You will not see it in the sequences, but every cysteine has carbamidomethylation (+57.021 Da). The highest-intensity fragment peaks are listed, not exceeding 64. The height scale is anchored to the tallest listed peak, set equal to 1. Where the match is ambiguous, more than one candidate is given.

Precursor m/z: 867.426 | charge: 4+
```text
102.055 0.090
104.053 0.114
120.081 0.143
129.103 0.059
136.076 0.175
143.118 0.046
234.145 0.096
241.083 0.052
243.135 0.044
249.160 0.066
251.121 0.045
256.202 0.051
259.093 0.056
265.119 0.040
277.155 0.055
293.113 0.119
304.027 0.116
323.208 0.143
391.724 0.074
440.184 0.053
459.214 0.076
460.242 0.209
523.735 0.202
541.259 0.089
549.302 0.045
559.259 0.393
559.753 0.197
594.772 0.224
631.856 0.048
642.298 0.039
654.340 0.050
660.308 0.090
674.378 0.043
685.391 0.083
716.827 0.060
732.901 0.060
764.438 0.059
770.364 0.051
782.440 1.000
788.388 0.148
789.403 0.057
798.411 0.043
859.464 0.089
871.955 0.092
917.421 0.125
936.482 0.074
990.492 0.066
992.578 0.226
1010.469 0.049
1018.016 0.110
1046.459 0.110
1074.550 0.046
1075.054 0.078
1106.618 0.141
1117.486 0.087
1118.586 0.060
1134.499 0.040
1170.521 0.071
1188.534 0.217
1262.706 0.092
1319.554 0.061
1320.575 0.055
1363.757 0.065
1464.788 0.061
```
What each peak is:
782.440,y(7)
992.578,y(9)
1188.534,b(12)
460.242,y(4)
136.076,imm Y
788.388,b(8)
323.208,PPK internal
120.081,imm F
1106.618,y(10)
917.421,b(9)
293.113,YE internal
104.053,imm M
1018.016,y(18)++
1046.459,b(10)
234.145,y(2)
1262.706,y(12)
871.955,y(16)++
660.308,b(7)
102.055,imm E
541.259,b(6)-H2O
1117.486,b(11)
685.391,y(6)
1075.054,y(19)++ isotope
936.482,y(17)++
391.724,y(7)++
1170.521,b(12)-H2O
249.160,LY-CO internal
1363.757,y(13)
1464.788,y(14)
732.901,y(14)++
129.103,y(1)-H2O
764.438,y(7)-H2O
259.093,EE internal
277.155,LY internal
440.184,YEF internal
241.083,EE-H2O internal
770.364,b(8)-H2O
631.856,y(12)++
1074.550,y(19)++
549.302,PPKPE internal
265.119,YE-CO internal
642.298,b(7)-H2O
Assignment: TPSSSVTQEEAAMLYEFMTTGVNPLPPKPESK [high]
Molecular formula: C152H240N36O52S2; Calculated mass: 3465.6684 Da; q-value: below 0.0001; Source protein: Translation initiation factor IF-2 (infB, A0AAI8MKP0); Location: 33-64; Taxon: Helicobacter cinaedi; Order not fixed by the main ion series: T1-T7, F17-M18, G21-V22, P24-L25, P27-K28, P29-E30, S31-K32

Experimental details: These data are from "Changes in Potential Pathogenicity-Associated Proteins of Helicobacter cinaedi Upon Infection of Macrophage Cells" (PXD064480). Species of origin: Helicobacter cinaedi CCUG 18818 = ATCC BAA-847. Sample details: strain: ATCC BAA-847. The proteins had been digested by trypsin. Note that the instrument was Q Exactive HF.